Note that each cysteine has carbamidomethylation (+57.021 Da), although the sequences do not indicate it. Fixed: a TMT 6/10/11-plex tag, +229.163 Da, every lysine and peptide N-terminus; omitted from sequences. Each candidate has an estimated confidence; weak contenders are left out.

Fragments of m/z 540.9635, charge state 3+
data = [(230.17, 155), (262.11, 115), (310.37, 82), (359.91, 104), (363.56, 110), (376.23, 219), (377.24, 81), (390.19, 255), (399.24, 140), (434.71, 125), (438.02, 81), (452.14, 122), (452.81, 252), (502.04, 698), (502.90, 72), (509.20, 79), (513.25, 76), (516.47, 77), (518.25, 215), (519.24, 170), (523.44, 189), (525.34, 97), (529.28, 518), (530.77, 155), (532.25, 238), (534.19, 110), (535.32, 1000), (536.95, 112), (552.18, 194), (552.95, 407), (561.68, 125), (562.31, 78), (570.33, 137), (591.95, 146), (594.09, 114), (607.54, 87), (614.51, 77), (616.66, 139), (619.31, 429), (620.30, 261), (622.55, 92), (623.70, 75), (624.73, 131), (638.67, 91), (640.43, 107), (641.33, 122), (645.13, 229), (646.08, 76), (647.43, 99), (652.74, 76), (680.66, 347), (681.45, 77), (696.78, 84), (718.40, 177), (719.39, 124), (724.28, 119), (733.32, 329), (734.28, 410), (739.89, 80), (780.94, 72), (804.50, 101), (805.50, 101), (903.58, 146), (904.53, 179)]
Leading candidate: MWVTGVVTQGASR
Match probability: 99%
Modifications: only the fixed ones
Formula: C68[13C]4H118N19[15N]O20S
Calculated monoisotopic mass: 1619.8657 Da
Precursor mass error: +1.9 ppm
Cleavages seen: 8 of 12
From protein: Lactadherin (MFGE8, Q08431)
Protein positions: 136-148
Taxon: Homo sapiens
Order not fixed by the main ion series: M1-T4, S12-R13
Peak annotations:
262.11 → y2
310.37 → y6++
359.91 → y7++
390.19 → y4
438.02 → y9++
502.04 → b7++
518.25 → y5
529.28 → b2-H2O
535.32 → p-H2O+++
619.31 → y6
645.13 → b10++
680.66 → b11++
718.40 → y7
804.50 → b5
903.58 → b6

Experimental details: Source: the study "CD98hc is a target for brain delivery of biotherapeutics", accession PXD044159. Species sampled: Homo sapiens. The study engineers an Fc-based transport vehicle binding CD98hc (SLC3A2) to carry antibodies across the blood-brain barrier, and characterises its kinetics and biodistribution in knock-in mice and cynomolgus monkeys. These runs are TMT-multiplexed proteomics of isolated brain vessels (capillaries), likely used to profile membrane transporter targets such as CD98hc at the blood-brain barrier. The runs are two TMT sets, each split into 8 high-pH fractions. Peptides were produced with trypsin as the protease. Acquisition: CID on Orbitrap Fusion. Fragment masses are of low resolution, good to about 0.5 m/z.